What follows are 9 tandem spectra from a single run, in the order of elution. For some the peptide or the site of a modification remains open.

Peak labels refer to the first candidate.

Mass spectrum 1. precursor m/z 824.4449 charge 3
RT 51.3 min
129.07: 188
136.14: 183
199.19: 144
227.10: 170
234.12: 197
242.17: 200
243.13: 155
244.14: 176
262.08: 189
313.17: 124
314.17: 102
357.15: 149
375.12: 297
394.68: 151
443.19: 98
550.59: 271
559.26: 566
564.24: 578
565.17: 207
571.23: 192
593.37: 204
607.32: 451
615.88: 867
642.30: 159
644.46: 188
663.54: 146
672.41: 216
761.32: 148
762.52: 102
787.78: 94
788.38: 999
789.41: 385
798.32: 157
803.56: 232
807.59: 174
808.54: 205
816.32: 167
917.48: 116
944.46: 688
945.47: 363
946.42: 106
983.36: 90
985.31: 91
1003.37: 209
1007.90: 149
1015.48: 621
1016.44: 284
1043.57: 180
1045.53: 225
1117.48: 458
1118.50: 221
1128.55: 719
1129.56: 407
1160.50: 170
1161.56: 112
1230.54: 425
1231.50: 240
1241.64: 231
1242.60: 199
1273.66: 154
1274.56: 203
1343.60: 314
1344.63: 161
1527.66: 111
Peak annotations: 788.38 is y7, 394.68 is y7(2+), 944.46 is y9 +GV, 1015.48 is y10 +A, 1128.55 is y11 +I, 1241.64 is y12 +I, 761.32 is b7, 1003.37 is b9 +NQ, 1117.48 is b10 +N, 559.26 is b10(2+), 1230.54 is b11 +L, 615.88 is b11(2+), 1343.60 is b12 +I, 672.41 is b12(2+), 1527.66 is b14 +IA, 129.07 is y1-H2O, 663.54 is b12-H2O(2+), 571.23 is b5-H2O or y16(3+), 789.41 is y7 iso1, 945.47 is y9 iso1, 1016.44 is y10 iso1, 1118.50 is b10 iso1, 1129.56 is y11 iso1, 1231.50 is b11 iso1, 1242.60 is y12 iso1, 1344.63 is b12 iso1
Peptide call: GDFRITANQNLIIAGVPESEKAK
How sure: highly likely, 90%
Other possibilities: nothing close
Share of listed intensity explained: 58%; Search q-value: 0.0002; Measured neutral mass: 2470.313 Da

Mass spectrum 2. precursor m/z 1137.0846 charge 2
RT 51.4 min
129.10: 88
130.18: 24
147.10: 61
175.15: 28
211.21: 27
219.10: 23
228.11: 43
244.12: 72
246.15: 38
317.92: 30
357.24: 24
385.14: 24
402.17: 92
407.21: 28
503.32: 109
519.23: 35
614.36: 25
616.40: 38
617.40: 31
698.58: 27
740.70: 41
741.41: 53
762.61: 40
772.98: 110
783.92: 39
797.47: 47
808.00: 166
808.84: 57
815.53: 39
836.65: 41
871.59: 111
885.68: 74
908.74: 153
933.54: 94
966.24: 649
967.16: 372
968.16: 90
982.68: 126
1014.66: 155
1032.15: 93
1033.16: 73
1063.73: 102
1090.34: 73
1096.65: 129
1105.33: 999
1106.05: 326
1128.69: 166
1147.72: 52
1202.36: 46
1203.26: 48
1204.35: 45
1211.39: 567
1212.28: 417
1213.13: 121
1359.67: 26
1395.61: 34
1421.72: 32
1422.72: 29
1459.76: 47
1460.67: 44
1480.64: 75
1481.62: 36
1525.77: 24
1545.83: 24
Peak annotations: 147.10 is y1 +K, 246.15 is y2 +V, 402.17 is y4 +GV, 503.32 is y5 +T, 616.40 is y6 +I, 871.59 is y15(2+), 219.10 is b2 +AM(+15.99), 772.98 is b13(2+), 1014.66 is b18(2+), 129.10 is y1-H2O, 228.11 is y2-H2O, 385.14 is y4-NH3, 1211.39 is b10-H2O, 1212.28 is b10-H2O iso1
Peptide call: AM(+15.99)VVDQFREHEGEIITGVVK
How sure: highly likely, 90%
Other possibilities: nothing close
Share of listed intensity explained: 27%; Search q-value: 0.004; Measured neutral mass: 2272.155 Da

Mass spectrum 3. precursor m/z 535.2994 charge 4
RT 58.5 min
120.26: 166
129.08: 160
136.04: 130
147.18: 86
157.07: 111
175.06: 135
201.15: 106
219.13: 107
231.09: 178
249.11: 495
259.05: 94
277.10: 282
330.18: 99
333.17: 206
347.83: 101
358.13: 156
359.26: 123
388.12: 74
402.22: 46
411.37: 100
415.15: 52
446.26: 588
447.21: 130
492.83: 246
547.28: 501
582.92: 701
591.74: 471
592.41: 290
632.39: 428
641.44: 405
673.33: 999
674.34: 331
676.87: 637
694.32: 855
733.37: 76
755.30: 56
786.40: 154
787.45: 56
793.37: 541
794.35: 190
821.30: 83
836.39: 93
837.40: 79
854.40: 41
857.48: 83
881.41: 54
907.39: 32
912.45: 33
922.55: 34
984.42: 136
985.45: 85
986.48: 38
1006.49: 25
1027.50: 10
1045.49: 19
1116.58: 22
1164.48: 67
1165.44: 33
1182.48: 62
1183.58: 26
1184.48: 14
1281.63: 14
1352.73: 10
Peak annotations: 175.06 is y1 +R, 446.26 is y4 +SLA, 673.33 is y7 +GGI, 786.40 is y8 +I, 857.48 is y9 +A, 821.30 is b7, 411.37 is b7(2+), 984.42 is b8 +Y, 492.83 is b8(2+), 1182.48 is b10 +PT, 591.74 is b10(2+), 1281.63 is b11 +V, 641.44 is b11(2+), 1352.73 is b12 +A, 676.87 is b12(2+), 733.37 is b13(2+) +I, 157.07 is y1-H2O, 219.13 is b2-H2O, 1164.48 is b10-H2O, 582.92 is b10-H2O(2+), 632.39 is b11-H2O(2+), 881.41 is b17-H2O(2+), 793.37 is a7, 136.04 is Imm-Y, 447.21 is y4 iso1, 674.34 is y7 iso1, 787.45 is y8 iso1, 985.45 is b8 iso1, 1165.44 is b10-H2O iso1, 1183.58 is b10 iso1
Peptide call: HVERLADYPTVAIGGISLAR
How sure: highly likely, 90%
Other possibilities: nothing close
Share of listed intensity explained: 60%; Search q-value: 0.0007; Measured neutral mass: 2137.168 Da

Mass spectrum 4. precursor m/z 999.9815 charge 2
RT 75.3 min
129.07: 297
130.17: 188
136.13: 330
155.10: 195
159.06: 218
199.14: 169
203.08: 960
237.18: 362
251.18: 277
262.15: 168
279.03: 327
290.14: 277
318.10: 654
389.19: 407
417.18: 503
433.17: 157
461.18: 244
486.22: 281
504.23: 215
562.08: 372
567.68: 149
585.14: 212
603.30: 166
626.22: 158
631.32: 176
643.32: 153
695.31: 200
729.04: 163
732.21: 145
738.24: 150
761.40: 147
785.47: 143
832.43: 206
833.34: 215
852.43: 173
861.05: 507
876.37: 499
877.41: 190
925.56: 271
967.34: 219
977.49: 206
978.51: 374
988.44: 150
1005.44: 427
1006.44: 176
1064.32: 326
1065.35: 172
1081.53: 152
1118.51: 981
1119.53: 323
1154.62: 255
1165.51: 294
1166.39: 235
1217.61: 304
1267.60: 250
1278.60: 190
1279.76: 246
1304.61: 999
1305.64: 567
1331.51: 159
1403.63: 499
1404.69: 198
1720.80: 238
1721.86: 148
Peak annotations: 262.15 is y2 +DK, 461.18 is y4 +AQ, 562.08 is y5 +T, 876.37 is y8 +SNL, 1005.44 is y9 +E, 1118.51 is y10 +L, 1217.61 is y11 +V, 1304.61 is y12 +S, 1403.63 is y13 +V, 1720.80 is y16 +PGY, 861.05 is y16(2+), 279.03 is b2 +MM(+15.99), 433.17 is b4 +PG, 695.31 is b6 +YV, 129.07 is y1-H2O, 988.44 is y9-NH3, 925.56 is y17-H2O(2+), 251.18 is a2, 136.13 is Imm-Y, 877.41 is y8 iso1, 1006.44 is y9 iso1, 1119.53 is y10 iso1, 1305.64 is y12 iso1, 1404.69 is y13 iso1, 1721.86 is y16 iso1
Peptide call: MM(+15.99)PGYVSVLESNLTAQDK
How sure: more likely than not, 80%
Other possibilities: M(+15.99)MPGYVSVLESNLTAQDK (less likely, 15%)
Measured neutral mass: 1997.948 Da

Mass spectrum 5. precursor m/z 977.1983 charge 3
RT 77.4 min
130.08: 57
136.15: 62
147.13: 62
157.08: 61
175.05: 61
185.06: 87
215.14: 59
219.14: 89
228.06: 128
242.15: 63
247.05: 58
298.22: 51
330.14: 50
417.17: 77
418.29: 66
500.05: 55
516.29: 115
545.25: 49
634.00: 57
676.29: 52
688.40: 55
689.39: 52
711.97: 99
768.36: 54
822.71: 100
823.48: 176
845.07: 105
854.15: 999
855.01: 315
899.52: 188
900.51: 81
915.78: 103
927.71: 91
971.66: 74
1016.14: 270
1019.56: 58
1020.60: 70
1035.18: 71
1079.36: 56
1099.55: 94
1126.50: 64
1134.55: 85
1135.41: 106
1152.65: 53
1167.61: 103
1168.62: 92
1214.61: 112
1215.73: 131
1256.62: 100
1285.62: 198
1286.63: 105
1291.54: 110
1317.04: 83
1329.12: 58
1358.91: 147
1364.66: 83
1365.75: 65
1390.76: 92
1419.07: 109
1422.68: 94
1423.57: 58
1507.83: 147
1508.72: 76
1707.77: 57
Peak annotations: 147.13 is y1 +K, 899.52 is y9, 1099.55 is y11 +AE, 1214.61 is y12 +D, 1285.62 is y13 +A, 1422.68 is y14 +H, 711.97 is y14(2+), 768.36 is y15(2+) +I, 1215.73 is y23(2+), 1317.04 is y25(2+) +MA, 185.06 is b2 +AL, 298.22 is b3 +I, 215.14 is b4(2+) +M, 1167.61 is b11, 634.00 is b12(2+) +V, 1507.83 is b14 +QI, 1016.14 is b19(2+), 1256.62 is b24(2+), 130.08 is y1-NH3, 242.15 is y2-H2O, 157.08 is a2, 915.78 is b17(2+) or y26(3+), 1364.66 is y26-NH3(2+) or y26-H2O(2+), 900.51 is y9 iso1, 1168.62 is b11 iso1, 1286.63 is y13 iso1, 1423.57 is y14 iso1, 1508.72 is b14 iso1
Peptide call: ALIMAPTRELAVQIHADAEPLAEATGLK
How sure: almost certain, 99%
Other possibilities: nothing close
Share of listed intensity explained: 41%; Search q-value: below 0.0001; Measured neutral mass: 2928.573 Da

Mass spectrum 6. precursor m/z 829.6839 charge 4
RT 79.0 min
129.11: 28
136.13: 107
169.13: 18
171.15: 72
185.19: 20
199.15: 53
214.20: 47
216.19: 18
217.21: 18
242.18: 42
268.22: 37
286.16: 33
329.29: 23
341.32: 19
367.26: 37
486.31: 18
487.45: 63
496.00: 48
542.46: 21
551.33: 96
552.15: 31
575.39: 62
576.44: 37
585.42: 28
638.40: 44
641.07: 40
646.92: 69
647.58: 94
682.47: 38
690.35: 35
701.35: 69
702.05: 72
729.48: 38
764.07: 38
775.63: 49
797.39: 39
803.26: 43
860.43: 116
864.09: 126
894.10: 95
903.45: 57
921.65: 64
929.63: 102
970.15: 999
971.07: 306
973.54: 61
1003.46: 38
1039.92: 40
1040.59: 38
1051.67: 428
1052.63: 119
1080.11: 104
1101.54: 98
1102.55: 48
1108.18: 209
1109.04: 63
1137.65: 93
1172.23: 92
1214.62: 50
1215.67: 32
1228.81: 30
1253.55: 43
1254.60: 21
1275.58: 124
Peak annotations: 575.39 is y5, 690.35 is y6 +D, 764.07 is y13(2+), 864.09 is y15(2+) +AE, 921.65 is y16(2+) +D, 970.15 is y17(2+) +P, 1051.67 is y18(2+) +Y, 1108.18 is y19(2+) +L, 1172.23 is y20(2+) +Q, 1228.81 is y21(2+) +L, 199.15 is b2 +VV, 286.16 is b3 +S, 729.48 is b7, 860.43 is b8 +M, 973.54 is b9 +L, 487.45 is b9(2+), 1101.54 is b10 +Q, 551.33 is b10(2+), 1214.62 is b11 +L, 214.20 is y2-H2O, 268.22 is b3-H2O, 171.15 is a2, 136.13 is Imm-Y, 1102.55 is b10 iso1, 1215.67 is b11 iso1
Peptide call: VVSKDSLMLQLYPDAELRESHTIDVLMGR
How sure: almost certain, 99%
Other possibilities: nothing close
Share of listed intensity explained: 58%; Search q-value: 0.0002; Measured neutral mass: 3314.706 Da

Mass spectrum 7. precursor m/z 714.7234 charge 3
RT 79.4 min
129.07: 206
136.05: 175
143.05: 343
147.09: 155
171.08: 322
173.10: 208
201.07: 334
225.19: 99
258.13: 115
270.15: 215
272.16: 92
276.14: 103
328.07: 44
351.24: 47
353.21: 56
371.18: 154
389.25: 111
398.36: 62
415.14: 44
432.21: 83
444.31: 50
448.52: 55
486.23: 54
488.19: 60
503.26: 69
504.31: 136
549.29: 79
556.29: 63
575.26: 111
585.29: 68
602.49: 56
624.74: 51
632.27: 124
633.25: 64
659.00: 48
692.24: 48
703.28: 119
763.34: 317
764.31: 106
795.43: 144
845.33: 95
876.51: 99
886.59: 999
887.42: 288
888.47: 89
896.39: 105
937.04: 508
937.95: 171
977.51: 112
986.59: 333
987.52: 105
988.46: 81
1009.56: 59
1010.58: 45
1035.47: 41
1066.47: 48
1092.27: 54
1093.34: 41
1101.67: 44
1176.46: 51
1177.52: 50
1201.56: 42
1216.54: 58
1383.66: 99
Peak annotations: 147.09 is y1 +K, 276.14 is y2 +E, 389.25 is y3 +I, 504.31 is y4 +D, 575.26 is y5 +A, 763.34 is y7 +GM, 876.51 is y8 +L, 977.51 is y9 +T, 886.59 is y16(2+), 937.04 is y17(2+) +T, 986.59 is y18(2+) +V, 171.08 is b2 +GL, 270.15 is b3 +V, 371.18 is b4 +T, 129.07 is y1-H2O, 258.13 is y2-H2O, 486.23 is y4-H2O, 353.21 is b4-H2O, 549.29 is b6-H2O, 143.05 is a2, 764.31 is y7 iso1
Peptide call: GLVTPVLRDVDTLGMADIEK
How sure: almost certain, 98%
Other possibilities: nothing close
Share of listed intensity explained: 55%; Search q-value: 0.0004; Measured neutral mass: 2141.148 Da

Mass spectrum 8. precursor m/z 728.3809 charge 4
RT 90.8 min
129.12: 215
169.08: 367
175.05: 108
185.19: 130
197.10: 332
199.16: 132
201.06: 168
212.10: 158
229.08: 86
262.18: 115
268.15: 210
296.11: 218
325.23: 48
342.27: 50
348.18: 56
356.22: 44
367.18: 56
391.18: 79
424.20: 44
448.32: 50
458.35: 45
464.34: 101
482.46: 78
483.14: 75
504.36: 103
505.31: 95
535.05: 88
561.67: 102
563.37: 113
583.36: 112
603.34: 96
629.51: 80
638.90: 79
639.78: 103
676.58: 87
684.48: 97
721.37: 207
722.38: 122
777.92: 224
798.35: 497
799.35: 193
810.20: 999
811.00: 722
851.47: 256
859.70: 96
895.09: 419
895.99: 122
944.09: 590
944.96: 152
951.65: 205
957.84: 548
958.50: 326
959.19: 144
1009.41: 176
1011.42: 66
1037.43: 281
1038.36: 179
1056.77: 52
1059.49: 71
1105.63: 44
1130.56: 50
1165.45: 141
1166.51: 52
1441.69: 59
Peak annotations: 175.05 is y1 +R, 262.18 is y2 +S, 391.18 is y3 +E, 504.36 is y4 +I, 603.34 is y5 +V, 1037.43 is y9, 1165.45 is y10 +K, 583.36 is y10(2+), 639.78 is y11(2+) +L, 1441.69 is y12 +Y, 721.37 is y12(2+), 777.92 is y13(2+) +I, 851.47 is y14(2+) +F, 895.09 is y15(2+) +S, 951.65 is y16(2+) +L, 1056.77 is y18(2+) +PN, 229.08 is b2 +DL, 342.27 is b3 +L, 798.35 is b7, 448.32 is b8(2+) +P, 1009.41 is b9 +N, 561.67 is b10(2+) +L, 201.06 is a2, 799.35 is b7 iso1, 1038.36 is y9 iso1, 1166.51 is y10 iso1
Peptide call: DLLREGNPNLSFIYLKGDFDVIESR
How sure: almost certain, 99%
Other possibilities: nothing close
Share of listed intensity explained: 37%; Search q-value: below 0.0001; Measured neutral mass: 2909.494 Da

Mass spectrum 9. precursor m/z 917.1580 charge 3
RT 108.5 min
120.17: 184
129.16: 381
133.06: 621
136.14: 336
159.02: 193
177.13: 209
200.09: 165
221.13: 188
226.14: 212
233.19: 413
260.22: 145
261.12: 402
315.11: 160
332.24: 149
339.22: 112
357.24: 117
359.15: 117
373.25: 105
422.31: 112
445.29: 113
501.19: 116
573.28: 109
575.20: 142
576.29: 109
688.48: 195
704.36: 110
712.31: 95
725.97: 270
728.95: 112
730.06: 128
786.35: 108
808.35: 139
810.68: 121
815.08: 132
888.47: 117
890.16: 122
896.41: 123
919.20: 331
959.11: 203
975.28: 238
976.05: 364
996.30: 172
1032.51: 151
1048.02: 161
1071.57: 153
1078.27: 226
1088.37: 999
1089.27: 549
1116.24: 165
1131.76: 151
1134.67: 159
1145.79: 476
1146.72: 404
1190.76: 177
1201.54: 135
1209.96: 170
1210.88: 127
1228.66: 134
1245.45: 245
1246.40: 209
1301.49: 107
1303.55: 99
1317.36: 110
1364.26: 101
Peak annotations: 260.22 is y2 +IK, 373.25 is y3 +L, 919.20 is y16(2+), 1088.37 is y19(2+) +PQL, 725.97 is y19(3+), 1145.79 is y20(2+) +D, 1209.96 is y21(2+) +Q, 261.12 is b2 +LF, 332.24 is b3 +A, 575.20 is b5 +QD, 810.68 is b14(2+), 129.16 is y1-H2O, 896.41 is b8-NH3, 888.47 is b16-H2O(2+), 233.19 is a2, 120.17 is Imm-F, 136.14 is Imm-Y
Peptide call: LFAQDPQLYADIIMSSERNLALIK
How sure: highly likely, 90%
Other possibilities: nothing close
Share of listed intensity explained: 37%; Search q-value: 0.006; Measured neutral mass: 2748.452 Da

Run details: Proteolysis was carried out with trypsin. The spectra come from Orbitrap Fusion, and fragmentation was by HCD. Fragment tolerance: 0.5 m/z.